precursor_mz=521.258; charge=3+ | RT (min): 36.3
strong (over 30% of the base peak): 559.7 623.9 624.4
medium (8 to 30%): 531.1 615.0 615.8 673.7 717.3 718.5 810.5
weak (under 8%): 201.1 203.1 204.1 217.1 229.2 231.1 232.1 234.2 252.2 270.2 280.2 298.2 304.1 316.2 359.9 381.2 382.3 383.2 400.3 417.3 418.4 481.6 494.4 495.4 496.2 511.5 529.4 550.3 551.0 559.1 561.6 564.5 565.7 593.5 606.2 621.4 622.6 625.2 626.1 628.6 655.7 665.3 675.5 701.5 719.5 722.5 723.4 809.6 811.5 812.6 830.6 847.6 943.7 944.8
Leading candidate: ESVEGGREPGFLER
How sure: high
Next best: none found
Modifications: none; Formula: C66H104N20O24; Theoretical neutral mass: 1560.7532 Da; Cleavages seen: 9 of 13; Measured neutral mass: 1560.752 Da; Residues the ladder does not order: G6-R7, G10-F11, L12-R14
Assignments:
217.1,b2
298.2,b3-H2O
316.2,b3
359.9,y6²⁺
400.3,y3-NH3
417.3,y3
418.4,y3+i
531.1,y9²⁺
559.7,y10²⁺
615.0,y11-H2O²⁺
621.4,y5
622.6,y5+i
623.9,y11²⁺
673.7,y12²⁺
717.3,y13²⁺
718.5,y6
719.5,y6+i
847.6,y7

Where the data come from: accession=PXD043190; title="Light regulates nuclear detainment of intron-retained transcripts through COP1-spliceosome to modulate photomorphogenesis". The origin of the sample is Arabidopsis thaliana. Recorded for this sample: genotype: DCS4 overexpression (Flag tag); treatment: immunoprecipitation bait DCS4 (Flag tag). The sample was digested using trypsin. Recorded with HCD fragmentation (instrument: Orbitrap Fusion). Expect fragment mass errors of up to 0.5 m/z.